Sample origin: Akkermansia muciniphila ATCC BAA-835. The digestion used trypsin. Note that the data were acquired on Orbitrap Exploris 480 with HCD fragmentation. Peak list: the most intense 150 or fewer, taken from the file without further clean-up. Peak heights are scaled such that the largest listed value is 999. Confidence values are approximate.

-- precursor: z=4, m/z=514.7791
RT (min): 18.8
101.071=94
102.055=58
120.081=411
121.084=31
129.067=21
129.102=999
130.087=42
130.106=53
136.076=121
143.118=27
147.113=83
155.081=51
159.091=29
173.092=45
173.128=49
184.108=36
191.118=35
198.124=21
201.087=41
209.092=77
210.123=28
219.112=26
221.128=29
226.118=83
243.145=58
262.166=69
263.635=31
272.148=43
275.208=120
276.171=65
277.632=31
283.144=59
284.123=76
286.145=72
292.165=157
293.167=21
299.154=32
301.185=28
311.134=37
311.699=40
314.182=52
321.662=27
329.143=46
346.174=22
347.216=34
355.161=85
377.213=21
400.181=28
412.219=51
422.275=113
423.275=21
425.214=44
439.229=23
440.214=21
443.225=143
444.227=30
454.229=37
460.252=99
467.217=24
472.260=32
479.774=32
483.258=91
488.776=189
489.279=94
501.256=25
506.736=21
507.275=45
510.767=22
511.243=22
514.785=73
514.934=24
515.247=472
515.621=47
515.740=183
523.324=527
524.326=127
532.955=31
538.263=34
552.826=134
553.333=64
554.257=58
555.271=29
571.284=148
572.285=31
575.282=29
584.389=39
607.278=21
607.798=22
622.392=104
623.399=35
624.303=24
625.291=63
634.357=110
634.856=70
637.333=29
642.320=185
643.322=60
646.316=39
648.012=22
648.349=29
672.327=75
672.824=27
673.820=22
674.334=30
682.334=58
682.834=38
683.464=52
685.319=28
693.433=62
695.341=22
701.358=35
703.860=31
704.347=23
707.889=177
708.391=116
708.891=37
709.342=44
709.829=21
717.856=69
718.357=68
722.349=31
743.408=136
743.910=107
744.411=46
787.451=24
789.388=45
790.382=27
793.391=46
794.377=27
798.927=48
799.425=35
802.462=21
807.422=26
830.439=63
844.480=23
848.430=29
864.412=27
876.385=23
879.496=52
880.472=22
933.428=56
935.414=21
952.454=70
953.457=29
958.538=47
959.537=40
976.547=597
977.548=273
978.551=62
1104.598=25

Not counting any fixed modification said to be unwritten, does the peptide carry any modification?
No, none to report.

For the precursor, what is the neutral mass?
2055.087 Da, obtained as 4 × (m/z − 1.00728).

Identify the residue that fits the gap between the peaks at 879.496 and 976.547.
The spacing comes out at 97.051. That corresponds to proline (P), residue mass 97.053.

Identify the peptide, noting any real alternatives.
NKAEQAFYKPGEAVTFKK
Conf.: 99%

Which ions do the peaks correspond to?
* 101.071 = imm. Q
* 102.055 = imm. E
* 120.081 = imm. F
* 121.084 = imm. F+i
* 129.102 = y1-H2O
* 130.087 = y1-NH3
* 130.106 = y1-H2O+i
* 136.076 = imm. Y
* 147.113 = y1
* 155.081 = internal PG
* 173.092 = internal AE-CO
* 191.118 = internal AF-CO
* 201.087 = internal AE
* 219.112 = internal AF
* 226.118 = b2-NH3
* 243.145 = b2
* 262.166 = y4^2
* 275.208 = y2
* 276.171 = internal FK
* 277.632 = b5-NH3^2
* 284.123 = internal PGE
* 286.145 = b5^2
* 292.165 = internal YK
* 293.167 = internal YK+i
* 311.134 = internal AEQ-H2O
* 311.699 = y5^2
* 314.182 = b3
* 321.662 = b6^2
* 329.143 = internal AEQ
* 347.216 = y6^2
* 355.161 = internal PGEA
* 400.181 = internal AEQA
* 412.219 = internal KPGE
* 422.275 = y3
* 423.275 = y3+i
* 425.214 = b4-H2O
* 443.225 = b4
* 444.227 = b4+i
* 454.229 = internal PGEAV
* 472.260 = y12^3
* 479.774 = y9-H2O^2
* 488.776 = y9^2
* 489.279 = y9^2+i
* 523.324 = y4
* 524.326 = y4+i
* 552.826 = y10^2
* 554.257 = b5-NH3
* 571.284 = b5
* 572.285 = b5+i
* 622.392 = y5
* 623.399 = y5+i
* 624.303 = b6-H2O
* 625.291 = b6-NH3
* 634.357 = y11^2
* 634.856 = y11^2+i
* 637.333 = b17^3
* 642.320 = b6
* 643.322 = b6+i
* 648.012 = y17^3
* 648.349 = y17^3+i
* 682.334 = b12^2
* 682.834 = b12^2+i
* 693.433 = y6
* 707.889 = y12^2
* 708.391 = y12^2+i
* 708.891 = y12^2+2i
* 709.342 = b13-NH3^2
* 717.856 = b13^2
* 718.357 = b13^2+i
* 743.408 = y13^2
* 743.910 = y13^2+i
* 744.411 = y13^2+2i
* 789.388 = b7
* 798.927 = y14-NH3^2
* 799.425 = y14-NH3^2+i
* 879.496 = y8
* 952.454 = b8
* 953.457 = b8+i
* 958.538 = y9-H2O
* 959.537 = y9-H2O+i
* 976.547 = y9
* 977.548 = y9+i
* 978.551 = y9+2i

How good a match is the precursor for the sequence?
Calculation gives m/z 514.7770, hence an error of +4.1 ppm.